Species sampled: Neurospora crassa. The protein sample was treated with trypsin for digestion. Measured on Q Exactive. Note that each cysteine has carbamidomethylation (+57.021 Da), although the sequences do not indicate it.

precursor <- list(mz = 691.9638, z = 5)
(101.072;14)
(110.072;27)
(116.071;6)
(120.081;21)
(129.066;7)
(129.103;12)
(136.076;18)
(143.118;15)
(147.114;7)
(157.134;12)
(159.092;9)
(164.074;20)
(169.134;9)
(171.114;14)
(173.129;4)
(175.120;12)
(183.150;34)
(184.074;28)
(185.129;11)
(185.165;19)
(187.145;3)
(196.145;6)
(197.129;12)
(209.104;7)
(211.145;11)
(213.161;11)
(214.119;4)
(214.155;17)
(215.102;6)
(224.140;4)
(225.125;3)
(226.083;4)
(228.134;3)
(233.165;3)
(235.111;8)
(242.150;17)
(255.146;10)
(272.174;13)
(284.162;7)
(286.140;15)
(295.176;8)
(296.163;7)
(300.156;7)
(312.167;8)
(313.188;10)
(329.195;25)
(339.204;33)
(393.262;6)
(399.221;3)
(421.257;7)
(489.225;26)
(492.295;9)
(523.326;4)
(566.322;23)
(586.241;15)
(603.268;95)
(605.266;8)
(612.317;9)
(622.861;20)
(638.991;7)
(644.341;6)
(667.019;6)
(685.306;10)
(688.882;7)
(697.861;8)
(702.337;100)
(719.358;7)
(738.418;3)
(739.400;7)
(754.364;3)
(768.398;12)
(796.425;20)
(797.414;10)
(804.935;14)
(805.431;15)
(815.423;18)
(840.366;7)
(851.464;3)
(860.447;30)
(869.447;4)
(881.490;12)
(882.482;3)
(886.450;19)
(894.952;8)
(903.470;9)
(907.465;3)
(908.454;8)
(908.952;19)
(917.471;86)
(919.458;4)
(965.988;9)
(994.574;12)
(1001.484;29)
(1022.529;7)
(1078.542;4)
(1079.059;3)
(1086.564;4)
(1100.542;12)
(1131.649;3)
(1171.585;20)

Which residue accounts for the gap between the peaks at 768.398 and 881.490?
Peak-to-peak difference 113.092; matches leucine or isoleucine (L/I), residue mass 113.084.

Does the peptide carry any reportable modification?
None.

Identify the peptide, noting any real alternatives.
IVAHAFEIIHLMTDQNPIQIAVDAIVNCGPR
P(correct): 0.99

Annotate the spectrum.
ion	m/z
y1	175.120
y2	272.174
y3	329.195
y4	489.225
y5	603.268
y6	702.337
y7	815.423
y8	886.450
y9	1001.484
y10	1100.542
y11	1171.585
b2	213.161
b4	421.257
b5	492.295
b7	768.398
b8	881.490
b9	994.574
b10	1131.649
b10++	566.322
b11++	622.861
b14++	796.425
b15++	860.447
b16++	917.471
b17++	965.988
b17+++	644.341
b18++	1022.529
b19++	1086.564
y2-NH3	255.146
y3-NH3	312.167
y5-NH3	586.241
y6-NH3	685.306
y8-NH3	869.447
y13-H2O++	697.861
b16-H2O++	908.454
b16-NH3++	908.952
a2	185.165
a4	393.262
int VA-CO	143.118
int IA-CO	157.134
int VA	171.114
int PI-CO	183.150
int IA	185.129
int AH	209.104
int PI	211.145
int VN	214.119
int IQ-CO	214.155
int VD	215.102
int IQ	242.150
int AVD	286.140
int DAI	300.156
int QIA	313.188
int PIQ	339.204
int PIQIA	523.326
imm(Q)	101.072
imm(H)	110.072
imm(F)	120.081